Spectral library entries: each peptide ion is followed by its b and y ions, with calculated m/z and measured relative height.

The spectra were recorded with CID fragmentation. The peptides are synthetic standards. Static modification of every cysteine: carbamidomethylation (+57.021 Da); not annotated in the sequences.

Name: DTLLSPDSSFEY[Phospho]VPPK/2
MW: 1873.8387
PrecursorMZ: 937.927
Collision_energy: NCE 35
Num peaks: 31
330.166 10 b3
341.218 37 y3
440.287 3 y4
443.250 18 b4
523.733 2 y8 2+
530.282 19 b5
567.249 3 y9 2+
624.763 3 y10 2+
627.335 3 b6
673.289 16 y11 2+
683.316 5 y5
716.805 20 y12 2+
742.362 9 b7
773.347 28 y13 2+
812.359 8 y6
829.394 28 b8
880.413 13 y15 2+
916.426 27 b9
959.427 13 y7
1046.459 10 y8
1063.494 5 b10
1133.491 10 y9
1192.537 4 b11
1248.518 9 y10
1345.571 100 y11
1432.603 99 y12
1435.567 9 b12
1534.635 70 b13
1545.687 5 y13
1631.688 3 b14
1728.740 2 b15

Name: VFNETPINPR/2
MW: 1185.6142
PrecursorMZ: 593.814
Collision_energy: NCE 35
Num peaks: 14
175.119 2 y1
247.144 20 b2
272.172 54 y2
361.187 15 b3
386.215 29 y3
470.746 32 y8 2+
490.230 44 b4
499.299 5 y4
544.280 17 y9 2+
697.399 100 y6
801.414 15 b7
826.442 32 y7
915.457 34 b8
940.485 78 y8

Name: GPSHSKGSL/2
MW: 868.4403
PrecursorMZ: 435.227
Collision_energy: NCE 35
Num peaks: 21
132.102 7 y1
155.081 21 b2
219.134 10 y2
242.114 15 b3
246.145 2 y5 2+
276.155 7 y3
297.653 3 b6 2+
314.674 56 y6 2+
326.164 16 b7 2+
358.190 44 y7 2+
369.680 72 b8 2+
379.172 100 b4
404.250 30 y4
406.717 38 y8 2+
466.204 10 b5
491.282 56 y5
594.299 16 b6
628.341 49 y6
651.321 20 b7
715.373 39 y7
738.353 23 b8

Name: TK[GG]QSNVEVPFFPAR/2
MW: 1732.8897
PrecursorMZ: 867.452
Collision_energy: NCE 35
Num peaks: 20
343.209 11 y3
344.193 5 b2
472.251 4 b3
490.277 5 y4
559.283 2 b4
637.346 2 y5
673.326 2 b5
734.398 100 y6
772.395 9 b6
816.928 1 y13 2+
833.467 11 y7
901.437 4 b7
962.509 16 y8
1000.506 46 b8
1061.578 6 y9
1175.621 4 y10
1244.627 3 b10
1262.653 8 y11
1390.711 8 y12
1391.695 17 b11

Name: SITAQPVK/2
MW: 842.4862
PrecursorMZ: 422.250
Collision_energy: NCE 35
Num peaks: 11
147.113 3 y1
201.123 29 b2
302.171 5 b3
322.192 3 y6 2+
343.234 5 y3
373.208 1 b4
471.293 3 y4
501.267 3 b5
542.330 8 y5
643.377 100 y6
697.388 8 b7